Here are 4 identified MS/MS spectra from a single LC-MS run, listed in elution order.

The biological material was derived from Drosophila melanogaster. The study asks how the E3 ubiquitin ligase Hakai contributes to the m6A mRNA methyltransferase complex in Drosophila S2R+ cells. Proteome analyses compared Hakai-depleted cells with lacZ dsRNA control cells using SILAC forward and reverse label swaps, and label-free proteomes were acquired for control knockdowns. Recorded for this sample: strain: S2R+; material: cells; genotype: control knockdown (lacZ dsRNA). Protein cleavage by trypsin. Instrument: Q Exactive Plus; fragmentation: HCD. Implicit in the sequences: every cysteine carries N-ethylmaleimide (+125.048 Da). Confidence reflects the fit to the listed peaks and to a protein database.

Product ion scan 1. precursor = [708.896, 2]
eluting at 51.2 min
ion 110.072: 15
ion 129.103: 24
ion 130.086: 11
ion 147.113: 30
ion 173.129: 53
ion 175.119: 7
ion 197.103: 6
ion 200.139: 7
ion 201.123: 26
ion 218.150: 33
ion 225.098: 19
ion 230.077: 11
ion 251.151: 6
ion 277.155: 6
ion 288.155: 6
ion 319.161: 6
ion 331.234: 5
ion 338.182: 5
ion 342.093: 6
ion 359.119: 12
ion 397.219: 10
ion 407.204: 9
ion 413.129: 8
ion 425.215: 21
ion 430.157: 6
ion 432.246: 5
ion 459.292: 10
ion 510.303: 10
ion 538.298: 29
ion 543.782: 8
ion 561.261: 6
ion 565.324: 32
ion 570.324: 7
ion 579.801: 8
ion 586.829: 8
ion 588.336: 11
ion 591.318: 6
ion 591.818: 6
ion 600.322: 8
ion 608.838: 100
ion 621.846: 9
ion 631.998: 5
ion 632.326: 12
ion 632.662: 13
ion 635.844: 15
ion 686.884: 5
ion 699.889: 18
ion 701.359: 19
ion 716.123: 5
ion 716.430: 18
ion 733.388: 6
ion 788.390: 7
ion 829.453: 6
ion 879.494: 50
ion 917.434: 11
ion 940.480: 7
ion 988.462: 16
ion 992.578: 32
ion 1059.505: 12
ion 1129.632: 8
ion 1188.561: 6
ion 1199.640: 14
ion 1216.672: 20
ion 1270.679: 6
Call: TVSHLYKEQLAK - 99%
Annotation:
ion 110.072: 15 = Imm-H
ion 129.103: 24 = y1-H2O
ion 130.086: 11 = y1-NH3
ion 147.113: 30 = y1
ion 173.129: 53 = a2
ion 175.119: 7 = n/a
ion 197.103: 6 = internal SH-CO
ion 200.139: 7 = y2-H2O
ion 201.123: 26 = b2
ion 218.150: 33 = y2
ion 225.098: 19 = internal SH
ion 230.077: 11 = n/a
ion 251.151: 6 = internal HL
ion 277.155: 6 = internal LY
ion 288.155: 6 = b3
ion 319.161: 6 = n/a
ion 331.234: 5 = y3
ion 338.182: 5 = internal SHL
ion 342.093: 6 = n/a
ion 359.119: 12 = n/a
ion 397.219: 10 = a4
ion 407.204: 9 = b4-H2O
ion 413.129: 8 = n/a
ion 425.215: 21 = b4
ion 430.157: 6 = n/a
ion 432.246: 5 = n/a
ion 459.292: 10 = y4
ion 510.303: 10 = a5
ion 538.298: 29 = b5
ion 543.782: 8 = b9++
ion 561.261: 6 = n/a
ion 565.324: 32 = y9++
ion 570.324: 7 = y5-H2O
ion 579.801: 8 = n/a
ion 586.829: 8 = n/a
ion 588.336: 11 = y5
ion 591.318: 6 = b10-H2O++
ion 591.818: 6 = b10-H2O++ isotope
ion 600.322: 8 = b10++
ion 608.838: 100 = y10++
ion 621.846: 9 = n/a
ion 631.998: 5 = n/a
ion 632.326: 12 = n/a
ion 632.662: 13 = n/a
ion 635.844: 15 = b11++
ion 686.884: 5 = n/a
ion 699.889: 18 = precursor-H2O++
ion 701.359: 19 = b6
ion 716.123: 5 = n/a
ion 716.430: 18 = y6
ion 733.388: 6 = n/a
ion 788.390: 7 = n/a
ion 829.453: 6 = b7
ion 879.494: 50 = y7
ion 917.434: 11 = n/a
ion 940.480: 7 = b8-H2O
ion 988.462: 16 = n/a
ion 992.578: 32 = y8
ion 1059.505: 12 = n/a
ion 1129.632: 8 = y9
ion 1188.561: 6 = n/a
ion 1199.640: 14 = b10
ion 1216.672: 20 = y10
ion 1270.679: 6 = b11

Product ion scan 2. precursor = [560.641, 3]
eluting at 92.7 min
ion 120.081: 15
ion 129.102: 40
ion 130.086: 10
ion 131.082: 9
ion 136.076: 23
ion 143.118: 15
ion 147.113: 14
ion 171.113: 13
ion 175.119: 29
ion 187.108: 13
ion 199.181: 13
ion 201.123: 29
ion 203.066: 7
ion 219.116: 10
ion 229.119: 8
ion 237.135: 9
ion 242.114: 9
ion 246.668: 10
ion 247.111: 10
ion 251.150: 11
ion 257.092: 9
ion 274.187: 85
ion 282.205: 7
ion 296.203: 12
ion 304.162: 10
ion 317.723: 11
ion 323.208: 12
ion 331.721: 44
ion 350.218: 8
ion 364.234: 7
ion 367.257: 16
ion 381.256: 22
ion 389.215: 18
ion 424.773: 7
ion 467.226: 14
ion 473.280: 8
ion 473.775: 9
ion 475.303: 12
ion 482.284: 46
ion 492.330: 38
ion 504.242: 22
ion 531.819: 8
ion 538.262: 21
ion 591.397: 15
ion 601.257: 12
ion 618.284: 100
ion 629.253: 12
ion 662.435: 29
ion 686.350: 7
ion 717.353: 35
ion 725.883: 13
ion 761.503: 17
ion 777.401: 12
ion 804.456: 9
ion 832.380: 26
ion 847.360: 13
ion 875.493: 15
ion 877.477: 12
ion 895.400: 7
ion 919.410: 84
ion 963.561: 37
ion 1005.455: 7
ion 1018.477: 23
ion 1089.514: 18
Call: KLLHVAVSDVNDDVR - 99%
Annotation:
ion 120.081: 15 = n/a
ion 129.102: 40 = n/a
ion 130.086: 10 = n/a
ion 131.082: 9 = n/a
ion 136.076: 23 = n/a
ion 143.118: 15 = internal VA-CO
ion 147.113: 14 = n/a
ion 171.113: 13 = internal VA
ion 175.119: 29 = y1
ion 187.108: 13 = internal VS
ion 199.181: 13 = n/a
ion 201.123: 29 = n/a
ion 203.066: 7 = internal SD
ion 219.116: 10 = n/a
ion 229.119: 8 = n/a
ion 237.135: 9 = internal HV
ion 242.114: 9 = n/a
ion 246.668: 10 = b4++
ion 247.111: 10 = n/a
ion 251.150: 11 = internal LH
ion 257.092: 9 = n/a
ion 274.187: 85 = y2
ion 282.205: 7 = n/a
ion 296.203: 12 = b5++
ion 304.162: 10 = n/a
ion 317.723: 11 = n/a
ion 323.208: 12 = b6-NH3++
ion 331.721: 44 = b6++
ion 350.218: 8 = internal LHV
ion 364.234: 7 = internal LLH
ion 367.257: 16 = n/a
ion 381.256: 22 = b7++
ion 389.215: 18 = y3
ion 424.773: 7 = b8++
ion 467.226: 14 = n/a
ion 473.280: 8 = b9-H2O++
ion 473.775: 9 = b9-NH3++
ion 475.303: 12 = b4-NH3
ion 482.284: 46 = b9++
ion 492.330: 38 = b4
ion 504.242: 22 = y4
ion 531.819: 8 = b10++
ion 538.262: 21 = n/a
ion 591.397: 15 = b5
ion 601.257: 12 = y5-NH3
ion 618.284: 100 = y5
ion 629.253: 12 = n/a
ion 662.435: 29 = b6
ion 686.350: 7 = n/a
ion 717.353: 35 = y6
ion 725.883: 13 = n/a
ion 761.503: 17 = b7
ion 777.401: 12 = n/a
ion 804.456: 9 = n/a
ion 832.380: 26 = y7
ion 847.360: 13 = n/a
ion 875.493: 15 = n/a
ion 877.477: 12 = n/a
ion 895.400: 7 = n/a
ion 919.410: 84 = y8
ion 963.561: 37 = b9
ion 1005.455: 7 = n/a
ion 1018.477: 23 = y9
ion 1089.514: 18 = y10

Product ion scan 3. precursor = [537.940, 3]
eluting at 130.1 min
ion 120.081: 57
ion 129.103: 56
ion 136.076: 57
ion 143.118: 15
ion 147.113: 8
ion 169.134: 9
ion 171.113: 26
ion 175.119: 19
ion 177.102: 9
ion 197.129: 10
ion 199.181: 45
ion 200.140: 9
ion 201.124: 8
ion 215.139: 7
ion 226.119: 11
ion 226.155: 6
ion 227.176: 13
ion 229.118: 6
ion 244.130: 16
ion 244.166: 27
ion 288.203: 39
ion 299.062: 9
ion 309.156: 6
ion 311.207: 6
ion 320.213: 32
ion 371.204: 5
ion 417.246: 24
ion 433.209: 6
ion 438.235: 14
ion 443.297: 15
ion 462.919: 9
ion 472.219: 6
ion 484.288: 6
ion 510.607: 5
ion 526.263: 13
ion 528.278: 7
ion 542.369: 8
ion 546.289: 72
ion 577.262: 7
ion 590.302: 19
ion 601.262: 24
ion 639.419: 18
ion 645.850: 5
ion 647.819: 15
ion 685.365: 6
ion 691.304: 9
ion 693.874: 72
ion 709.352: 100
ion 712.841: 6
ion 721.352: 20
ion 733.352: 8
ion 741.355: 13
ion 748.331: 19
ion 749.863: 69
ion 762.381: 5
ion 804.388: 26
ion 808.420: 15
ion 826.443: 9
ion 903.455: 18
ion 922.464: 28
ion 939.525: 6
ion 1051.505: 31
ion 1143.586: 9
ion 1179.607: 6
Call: LGFDKENVYEELR - 99%
Annotation:
ion 120.081: 57 = Imm-F
ion 129.103: 56 = n/a
ion 136.076: 57 = Imm-Y
ion 143.118: 15 = a2
ion 147.113: 8 = n/a
ion 169.134: 9 = n/a
ion 171.113: 26 = b2
ion 175.119: 19 = y1
ion 177.102: 9 = n/a
ion 197.129: 10 = n/a
ion 199.181: 45 = n/a
ion 200.140: 9 = n/a
ion 201.124: 8 = n/a
ion 215.139: 7 = n/a
ion 226.119: 11 = n/a
ion 226.155: 6 = n/a
ion 227.176: 13 = n/a
ion 229.118: 6 = n/a
ion 244.130: 16 = internal DK
ion 244.166: 27 = n/a
ion 288.203: 39 = y2
ion 299.062: 9 = n/a
ion 309.156: 6 = n/a
ion 311.207: 6 = n/a
ion 320.213: 32 = n/a
ion 371.204: 5 = n/a
ion 417.246: 24 = y3
ion 433.209: 6 = b4
ion 438.235: 14 = n/a
ion 443.297: 15 = n/a
ion 462.919: 9 = n/a
ion 472.219: 6 = n/a
ion 484.288: 6 = n/a
ion 510.607: 5 = n/a
ion 526.263: 13 = n/a
ion 528.278: 7 = y4-H2O
ion 542.369: 8 = n/a
ion 546.289: 72 = y4
ion 577.262: 7 = n/a
ion 590.302: 19 = y9++
ion 601.262: 24 = n/a
ion 639.419: 18 = n/a
ion 645.850: 5 = n/a
ion 647.819: 15 = y10++
ion 685.365: 6 = n/a
ion 691.304: 9 = n/a
ion 693.874: 72 = n/a
ion 709.352: 100 = y5
ion 712.841: 6 = y11-NH3++
ion 721.352: 20 = y11++
ion 733.352: 8 = n/a
ion 741.355: 13 = y12-NH3++
ion 748.331: 19 = n/a
ion 749.863: 69 = y12++
ion 762.381: 5 = n/a
ion 804.388: 26 = b7
ion 808.420: 15 = y6
ion 826.443: 9 = n/a
ion 903.455: 18 = b8
ion 922.464: 28 = y7
ion 939.525: 6 = n/a
ion 1051.505: 31 = y8
ion 1143.586: 9 = n/a
ion 1179.607: 6 = y9

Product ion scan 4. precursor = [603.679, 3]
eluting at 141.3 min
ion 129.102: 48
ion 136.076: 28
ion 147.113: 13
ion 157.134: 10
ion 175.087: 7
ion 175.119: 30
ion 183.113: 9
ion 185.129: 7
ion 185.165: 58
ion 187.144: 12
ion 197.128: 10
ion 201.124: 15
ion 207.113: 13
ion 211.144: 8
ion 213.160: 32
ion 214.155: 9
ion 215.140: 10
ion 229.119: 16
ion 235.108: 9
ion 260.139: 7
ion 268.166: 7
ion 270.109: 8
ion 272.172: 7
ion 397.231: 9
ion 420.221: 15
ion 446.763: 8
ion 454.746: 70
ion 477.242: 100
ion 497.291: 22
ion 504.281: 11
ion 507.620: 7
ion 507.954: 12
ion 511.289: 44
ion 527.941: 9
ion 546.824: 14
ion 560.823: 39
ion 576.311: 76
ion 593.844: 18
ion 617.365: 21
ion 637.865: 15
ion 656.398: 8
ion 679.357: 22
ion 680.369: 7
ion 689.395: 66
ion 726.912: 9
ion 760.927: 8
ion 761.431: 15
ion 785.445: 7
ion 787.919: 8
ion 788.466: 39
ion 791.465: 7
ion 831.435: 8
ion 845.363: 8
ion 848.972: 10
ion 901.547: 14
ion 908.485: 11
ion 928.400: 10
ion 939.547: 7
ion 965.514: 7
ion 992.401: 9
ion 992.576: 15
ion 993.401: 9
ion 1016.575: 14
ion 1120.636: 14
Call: LDKSVIHDIVLVGGSTR - 99%
Annotation:
ion 129.102: 48 = n/a
ion 136.076: 28 = n/a
ion 147.113: 13 = n/a
ion 157.134: 10 = n/a
ion 175.087: 7 = n/a
ion 175.119: 30 = y1
ion 183.113: 9 = n/a
ion 185.129: 7 = n/a
ion 185.165: 58 = internal VI-CO
ion 187.144: 12 = n/a
ion 197.128: 10 = n/a
ion 201.124: 15 = a2
ion 207.113: 13 = n/a
ion 211.144: 8 = n/a
ion 213.160: 32 = internal VI
ion 214.155: 9 = n/a
ion 215.140: 10 = n/a
ion 229.119: 16 = b2
ion 235.108: 9 = n/a
ion 260.139: 7 = n/a
ion 268.166: 7 = n/a
ion 270.109: 8 = n/a
ion 272.172: 7 = n/a
ion 397.231: 9 = b7++
ion 420.221: 15 = y4
ion 446.763: 8 = n/a
ion 454.746: 70 = b8++
ion 477.242: 100 = y5
ion 497.291: 22 = n/a
ion 504.281: 11 = n/a
ion 507.620: 7 = n/a
ion 507.954: 12 = n/a
ion 511.289: 44 = b9++
ion 527.941: 9 = n/a
ion 546.824: 14 = n/a
ion 560.823: 39 = b10++
ion 576.311: 76 = y6
ion 593.844: 18 = n/a
ion 617.365: 21 = b11++
ion 637.865: 15 = n/a
ion 656.398: 8 = b6
ion 679.357: 22 = n/a
ion 680.369: 7 = n/a
ion 689.395: 66 = y7
ion 726.912: 9 = y14++
ion 760.927: 8 = n/a
ion 761.431: 15 = n/a
ion 785.445: 7 = n/a
ion 787.919: 8 = n/a
ion 788.466: 39 = y8
ion 791.465: 7 = n/a
ion 831.435: 8 = n/a
ion 845.363: 8 = n/a
ion 848.972: 10 = n/a
ion 901.547: 14 = y9
ion 908.485: 11 = b8
ion 928.400: 10 = n/a
ion 939.547: 7 = n/a
ion 965.514: 7 = n/a
ion 992.401: 9 = n/a
ion 992.576: 15 = n/a
ion 993.401: 9 = n/a
ion 1016.575: 14 = y10
ion 1120.636: 14 = b10